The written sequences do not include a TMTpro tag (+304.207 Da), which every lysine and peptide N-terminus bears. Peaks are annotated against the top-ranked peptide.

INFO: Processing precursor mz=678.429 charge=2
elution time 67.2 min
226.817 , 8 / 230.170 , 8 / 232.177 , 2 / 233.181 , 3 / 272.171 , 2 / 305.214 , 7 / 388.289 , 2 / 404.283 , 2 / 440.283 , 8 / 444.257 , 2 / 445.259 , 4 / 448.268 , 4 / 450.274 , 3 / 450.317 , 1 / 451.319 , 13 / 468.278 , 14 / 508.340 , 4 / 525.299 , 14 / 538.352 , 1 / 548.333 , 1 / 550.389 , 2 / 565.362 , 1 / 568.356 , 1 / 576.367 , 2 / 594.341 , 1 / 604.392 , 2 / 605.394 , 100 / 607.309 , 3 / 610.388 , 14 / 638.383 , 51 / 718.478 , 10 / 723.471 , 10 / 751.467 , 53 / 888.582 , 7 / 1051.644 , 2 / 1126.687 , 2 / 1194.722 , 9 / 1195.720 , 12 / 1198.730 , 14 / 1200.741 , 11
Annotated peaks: 451.319 = y1; 508.340 = y2; 605.394 = y3; 718.478 = y4; 888.582 = y6; 468.278 = b1; 525.299 = b2; 638.383 = b3; 751.467 = b4; 440.283 = a1; 610.388 = a3; 723.471 = a4; 305.214 = whole tag
First choice: YGLIPGK (confidence 99%)
Modifications: only the fixed ones | Formula: C52[13C]14H108N10[15N]4O15 | Calculated monoisotopic mass: 1354.8470 Da | Intensity explained: 74% | Bond coverage: 6 of 6 | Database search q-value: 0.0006 | Protein's organism: Bdellovibrio bacteriovorus | Measured neutral mass: 1354.843 Da | Order not shown by the fragments: none

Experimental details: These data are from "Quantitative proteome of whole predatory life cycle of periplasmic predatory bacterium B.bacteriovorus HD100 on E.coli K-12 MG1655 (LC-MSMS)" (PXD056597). Sampled organism(s): Bdellovibrio bacteriovorus HD100. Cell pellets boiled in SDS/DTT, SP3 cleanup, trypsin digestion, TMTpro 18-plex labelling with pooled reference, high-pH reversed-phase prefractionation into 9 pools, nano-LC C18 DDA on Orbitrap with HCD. Recorded for this sample: strain: HD100 and K-12 MG1655; material: cell pellet; genotype: wild type; medium: Ca/HEPES buffer. The protease used was trypsin. Acquisition instrument: Orbitrap Fusion Lumos.